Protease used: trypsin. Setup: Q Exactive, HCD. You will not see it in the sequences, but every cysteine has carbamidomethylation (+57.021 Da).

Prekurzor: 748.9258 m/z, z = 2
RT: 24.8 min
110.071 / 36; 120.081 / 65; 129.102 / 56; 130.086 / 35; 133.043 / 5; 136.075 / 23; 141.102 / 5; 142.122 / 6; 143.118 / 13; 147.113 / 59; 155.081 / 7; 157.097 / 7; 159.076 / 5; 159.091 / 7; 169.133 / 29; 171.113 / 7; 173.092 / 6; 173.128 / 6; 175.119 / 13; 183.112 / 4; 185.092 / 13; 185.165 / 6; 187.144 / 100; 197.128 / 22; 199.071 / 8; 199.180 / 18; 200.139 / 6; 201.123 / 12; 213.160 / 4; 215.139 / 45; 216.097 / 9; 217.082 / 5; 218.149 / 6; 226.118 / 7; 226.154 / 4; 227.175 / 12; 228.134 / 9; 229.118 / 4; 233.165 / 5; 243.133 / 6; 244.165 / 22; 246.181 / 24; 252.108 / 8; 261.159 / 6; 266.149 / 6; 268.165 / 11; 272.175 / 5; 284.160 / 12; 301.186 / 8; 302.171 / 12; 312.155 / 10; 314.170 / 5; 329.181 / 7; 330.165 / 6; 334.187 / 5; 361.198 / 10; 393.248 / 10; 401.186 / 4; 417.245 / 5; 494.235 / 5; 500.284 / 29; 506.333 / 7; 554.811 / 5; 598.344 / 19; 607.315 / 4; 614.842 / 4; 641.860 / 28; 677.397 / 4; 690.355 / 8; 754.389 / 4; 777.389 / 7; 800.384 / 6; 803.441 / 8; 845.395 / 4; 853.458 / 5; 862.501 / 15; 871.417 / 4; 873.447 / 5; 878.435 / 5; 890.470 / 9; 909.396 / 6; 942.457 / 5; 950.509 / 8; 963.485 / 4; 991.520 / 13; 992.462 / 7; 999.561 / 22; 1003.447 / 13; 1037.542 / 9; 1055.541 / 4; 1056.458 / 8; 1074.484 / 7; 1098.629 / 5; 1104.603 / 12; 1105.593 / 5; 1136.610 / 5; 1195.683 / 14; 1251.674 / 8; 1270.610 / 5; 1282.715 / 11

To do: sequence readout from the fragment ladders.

Precursor m/z = 748.9258, charge = 2+, neutral mass = 1495.837 Da.

In the y series, reading runs from the C-terminus and begins at water plus a proton (19.018):
y1 147.113: +128.095 = K
y2 246.181: +99.068 = V
y3 393.248: +147.067 = F
y4 506.333: +113.085 = L/I
y? 862.501: +356.168 = a gap, not read here
y? 999.561: +137.060 = H
y? 1098.629: +99.068 = V
y? 1195.683: +97.054 = P
y? 1282.715: +87.032 = S
Step from the last y ion to MH+: 214.13 = a gap, perhaps L/I + T

b series read N-terminus first; origin at a proton (1.007):
b2 215.139: +214.132 = a gap, perhaps L/I + T
b3 302.171: +87.032 = S
b? 991.520: +689.349 = a gap, not read here
b? 1104.603: +113.083 = L/I
b? 1251.674: +147.071 = F
What remains between the final b ion and the whole peptide (MH+, less water)? 227.16 = a gap, perhaps K + V

From these steps alone: [gap 214.132]SPVH[gap 356.168]LFVK. Mass does not tell L from I, so L stands for either.

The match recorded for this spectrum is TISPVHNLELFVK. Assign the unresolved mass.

TI weighs 214.132, for the gap of 214.132.
NLE weighs 356.170, for the gap of 356.168.
The whole peptide comes to 1495.840 Da, against 1495.837 measured.

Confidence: almost certain
Peak annotations:
mz,ion
110.071,imm H
120.081,imm F
129.102,y1-H2O
130.086,y1-NH3
147.113,y1
157.097,SP-CO internal
173.128,IS-CO internal
183.112,IS-H2O internal
185.092,SP internal
187.144,a2
197.128,b2-H2O
200.139,NL-CO internal
201.123,IS internal
215.139,b2
228.134,NL internal
233.165,LF-CO internal
243.133,LE internal
246.181,y2
252.108,HN internal
261.159,LF internal
284.160,b3-H2O
302.171,b3
334.187,PVH internal
393.248,y3
494.235,HNLE internal
500.284,y8(2+)
506.333,y4
598.344,y10(2+)
641.860,y11(2+)
690.355,PVHNLE internal
862.501,y7
991.520,b9
999.561,y8
1098.629,y9
1104.603,b10
1195.683,y10
1251.674,b11
1282.715,y11